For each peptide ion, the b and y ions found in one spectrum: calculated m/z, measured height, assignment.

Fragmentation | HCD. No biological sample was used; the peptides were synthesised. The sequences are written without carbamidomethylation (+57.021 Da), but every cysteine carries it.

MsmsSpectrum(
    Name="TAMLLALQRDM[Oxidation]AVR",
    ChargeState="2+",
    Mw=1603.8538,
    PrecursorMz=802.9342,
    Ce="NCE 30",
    m_z=[1113.609, 175.119, 492.260, 304.133, 417.217, 1430.749, 601.338, 173.092, 530.301, 345.224, 998.582, 1260.644, 274.187, 630.826, 607.287],
    relInt=[1000, 691, 531, 392, 239, 176, 129, 119, 91, 85, 38, 38, 36, 32, 31],
    annotation=["b10", "y1", "y4", "b3", "b4", "b13", "b6", "b2", "b5", "y3", "b9", "b11", "y2", "b11++", "y5"]
)

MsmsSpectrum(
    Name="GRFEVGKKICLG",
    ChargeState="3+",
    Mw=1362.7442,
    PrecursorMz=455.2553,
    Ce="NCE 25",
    m_z=[490.241, 588.321, 437.763, 589.309, 508.306, 590.333, 189.123, 775.449, 388.228, 644.863, 646.331, 451.764, 245.624, 462.238, 349.154, 359.718, 295.158, 718.428, 361.198, 774.426, 575.818, 214.130, 323.669, 387.716, 874.518],
    relInt=[1000, 747, 559, 281, 218, 199, 193, 192, 173, 137, 133, 133, 83, 64, 61, 60, 57, 52, 40, 38, 38, 35, 22, 19, 11],
    annotation=["b4", "b10++", "y8++", "b5", "b9++", "y5", "y2", "y7", "y7++", "b11++", "b6", "b8++", "b4++", "y4", "y3", "y6++", "b5++", "y6", "b3", "b7", "y10++", "b2", "b6++", "b7++", "y8"]
)

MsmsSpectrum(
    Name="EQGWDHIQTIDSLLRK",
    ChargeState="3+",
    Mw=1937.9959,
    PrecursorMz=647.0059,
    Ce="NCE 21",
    m_z=[841.455, 731.441, 719.904, 258.108, 662.391, 308.711, 616.414, 812.944, 416.298, 844.525, 945.573, 366.224, 473.290, 593.861, 537.319, 548.246, 422.766, 896.952, 529.382, 147.113, 315.130, 604.788, 497.723, 662.302, 905.484, 303.214, 501.209, 433.693, 1323.596, 1073.631, 1095.485, 705.818, 753.295, 616.236, 994.438, 866.379],
    relInt=[1000, 306, 259, 221, 148, 124, 103, 89, 58, 56, 52, 52, 44, 43, 39, 36, 36, 35, 30, 30, 23, 21, 20, 18, 16, 15, 14, 14, 13, 10, 10, 10, 9, 9, 8, 7],
    annotation=["y14++", "y6", "y12++", "b2", "y11++", "y5++", "y5", "y13++", "y3", "y7", "y8", "y6++", "y8++", "y10++", "y9++", "b9++", "y7++", "b15++", "y4", "y1", "b3", "b10++", "b8++", "b11++", "y15++", "y2", "b4", "b7++", "b11", "y9", "b9", "b12++", "b6", "b5", "b8", "b7"]
)

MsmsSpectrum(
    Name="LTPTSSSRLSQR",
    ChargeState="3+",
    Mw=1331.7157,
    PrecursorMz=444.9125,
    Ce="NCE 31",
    m_z=[559.799, 511.273, 460.749, 215.139, 610.323, 175.119, 417.233, 503.294, 390.210, 373.717],
    relInt=[1000, 415, 208, 91, 42, 40, 21, 11, 11, 5],
    annotation=["y10++", "y9++", "y8++", "b2", "y11++", "y1", "y7++", "y4", "y3", "y6++"]
)

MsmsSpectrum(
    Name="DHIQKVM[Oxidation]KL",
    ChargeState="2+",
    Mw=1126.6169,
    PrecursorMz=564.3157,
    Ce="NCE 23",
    m_z=[498.768, 506.802, 253.093, 875.538, 762.454, 366.177, 868.435, 260.197, 721.399],
    relInt=[1000, 746, 574, 449, 354, 277, 215, 171, 151],
    annotation=["b8++", "y8++", "b2", "y7", "y6", "b3", "b7", "y2", "b6"]
)

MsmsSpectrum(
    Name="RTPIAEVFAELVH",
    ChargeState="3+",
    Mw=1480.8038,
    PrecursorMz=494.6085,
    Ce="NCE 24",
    m_z=[668.373, 715.377, 767.441, 568.309, 358.192, 497.272, 539.330, 468.293, 255.145, 156.077, 384.224, 334.690, 457.758, 814.446, 368.229, 407.727, 270.169],
    relInt=[1000, 673, 513, 480, 231, 212, 199, 177, 159, 149, 120, 114, 111, 100, 99, 66, 56],
    annotation=["b6", "y6", "b7", "y5", "y6++", "y4", "b5", "b4", "y2", "y1", "b7++", "b6++", "b8++", "y7", "y3", "y7++", "b5++"]
)

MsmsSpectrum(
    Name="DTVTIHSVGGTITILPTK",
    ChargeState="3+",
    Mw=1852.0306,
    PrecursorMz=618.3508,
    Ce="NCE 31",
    m_z=[345.213, 672.429, 458.297, 217.082, 662.385, 571.381, 818.985, 1000.604, 785.513, 1068.532, 769.451, 1186.704, 967.484, 147.113, 853.441, 754.373, 248.160, 1099.672, 667.341, 910.463, 417.198, 718.927, 316.150, 943.582, 336.718, 641.836, 1323.763, 886.561, 393.260, 1181.616, 534.770, 530.282, 1282.664, 377.690],
    relInt=[1000, 748, 385, 315, 255, 221, 192, 167, 142, 139, 125, 117, 94, 87, 79, 78, 73, 59, 55, 45, 44, 41, 34, 30, 29, 26, 22, 20, 19, 12, 10, 10, 9, 9],
    annotation=["y3", "y6", "y4", "b2", "y13++", "y5", "y16++", "y10", "y7", "b11", "y15++", "y12", "b10", "y1", "b8", "b7", "y2", "y11", "b6", "b9", "b4", "y14++", "b3", "y9", "y6++", "b13++", "y13", "y8", "y7++", "b12", "b11++", "b5", "b13", "b7++"]
)

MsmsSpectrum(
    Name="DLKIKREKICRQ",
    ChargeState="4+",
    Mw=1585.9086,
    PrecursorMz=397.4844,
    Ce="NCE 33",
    m_z=[453.606, 410.908, 615.859, 559.317, 463.208, 491.301, 373.213, 576.292, 679.906, 303.178, 229.118, 252.169, 288.650, 147.076, 352.697, 833.430, 704.387, 506.319, 330.515, 375.577, 480.954, 417.219, 428.920, 232.108, 470.297, 357.213],
    relInt=[1000, 536, 459, 401, 187, 120, 61, 47, 45, 31, 26, 25, 22, 14, 11, 11, 10, 9, 9, 8, 7, 6, 6, 6, 4, 3],
    annotation=["y10+++", "y9+++", "y9++", "y8++", "y3", "y11+++", "y8+++", "y4", "y10++", "y2", "b2", "b6+++", "y4++", "y1", "y5++", "y6", "y5", "b8++", "y7+++", "b9+++", "b11+++", "y6++", "b10+++", "y3++", "b4", "b3"]
)

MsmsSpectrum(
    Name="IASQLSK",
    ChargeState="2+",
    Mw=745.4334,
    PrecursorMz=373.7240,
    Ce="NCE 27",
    m_z=[633.357, 562.320, 185.128, 234.145, 347.229, 147.113, 400.219, 475.287, 272.160, 281.663],
    relInt=[1000, 771, 309, 140, 138, 64, 45, 34, 7, 3],
    annotation=["y6", "y5", "b2", "y2", "y3", "y1", "b4", "y4", "b3", "y5++"]
)

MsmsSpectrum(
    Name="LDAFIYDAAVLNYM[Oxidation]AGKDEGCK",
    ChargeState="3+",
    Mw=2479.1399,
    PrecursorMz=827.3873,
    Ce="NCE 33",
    m_z=[300.155, 229.118, 447.224, 793.351, 864.388, 1401.614, 1288.530, 493.208, 364.165, 608.234, 1174.487, 1011.423, 960.927, 701.310, 750.845, 879.395, 147.113, 307.143, 821.882, 736.329, 644.768, 587.747, 1500.682, 786.363, 1017.469, 560.308],
    relInt=[1000, 840, 303, 180, 177, 166, 160, 147, 137, 109, 108, 105, 97, 81, 77, 72, 71, 68, 50, 49, 42, 38, 37, 34, 33, 32],
    annotation=["b3", "b2", "b4", "y7", "y8", "y12", "y11", "y4", "y3", "y5", "y10", "y9", "y17++", "y12++", "y13++", "y16++", "y1", "y2", "y15++", "y6", "y11++", "y10++", "y13", "y14++", "y18++", "b5"]
)

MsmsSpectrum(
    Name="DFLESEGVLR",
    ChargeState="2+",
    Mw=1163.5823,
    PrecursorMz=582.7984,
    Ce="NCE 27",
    m_z=[789.410, 660.367, 263.103, 902.494, 376.187, 444.293, 573.336, 451.751, 288.203, 505.229, 175.119, 387.271, 592.261, 525.285, 778.325, 877.394, 395.209, 330.687, 721.304],
    relInt=[1000, 883, 867, 601, 233, 225, 160, 136, 81, 73, 55, 24, 17, 15, 8, 6, 5, 5, 5],
    annotation=["y7", "y6", "b2", "y8", "b3", "y4", "y5", "y8++", "y2", "b4", "y1", "y3", "b5", "y9++", "b7", "b8", "y7++", "y6++", "b6"]
)

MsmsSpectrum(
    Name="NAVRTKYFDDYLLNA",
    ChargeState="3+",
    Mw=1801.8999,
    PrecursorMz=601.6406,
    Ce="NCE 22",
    m_z=[743.870, 285.156, 800.412, 204.098, 687.328, 593.329, 186.087, 857.433, 605.796, 317.182],
    relInt=[1000, 788, 510, 346, 292, 192, 146, 130, 77, 48],
    annotation=["b12++", "b3", "b13++", "y2", "b11++", "y5", "b2", "b14++", "b10++", "y3"]
)

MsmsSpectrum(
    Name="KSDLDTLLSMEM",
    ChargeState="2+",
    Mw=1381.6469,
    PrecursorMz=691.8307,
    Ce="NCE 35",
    m_z=[150.058, 773.404, 973.520, 886.488, 279.101, 660.320, 559.272, 1104.561, 487.264, 444.245, 410.141, 1233.603, 331.161, 443.748, 497.173, 387.206, 610.258, 216.134, 617.305],
    relInt=[1000, 622, 514, 484, 359, 259, 243, 207, 205, 129, 114, 103, 71, 67, 53, 39, 38, 32, 29],
    annotation=["y1", "b7", "b9", "b8", "y2", "b6", "b5", "b10", "b9++", "b4", "y3", "b11", "b3", "b8++", "y4", "b7++", "y5", "b2", "b11++"]
)

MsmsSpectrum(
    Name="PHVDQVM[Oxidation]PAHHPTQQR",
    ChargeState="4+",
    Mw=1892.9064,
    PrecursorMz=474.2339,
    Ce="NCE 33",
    m_z=[536.276, 629.337, 577.273, 676.341, 766.395, 609.793, 452.231, 235.119, 315.172, 449.214, 289.140, 659.328, 532.284, 175.119, 487.749, 383.701, 903.454, 412.192, 357.853, 406.865, 338.674],
    relInt=[1000, 614, 494, 361, 246, 218, 207, 193, 150, 112, 96, 92, 84, 81, 79, 63, 54, 49, 42, 42, 39],
    annotation=["y9++", "y5", "b5", "b6", "y6", "y10++", "y7++", "b2", "y5++", "b4", "b5++", "y11++", "y4", "y1", "y8++", "y6++", "y7", "b7++", "y9+++", "y10+++", "b6++"]
)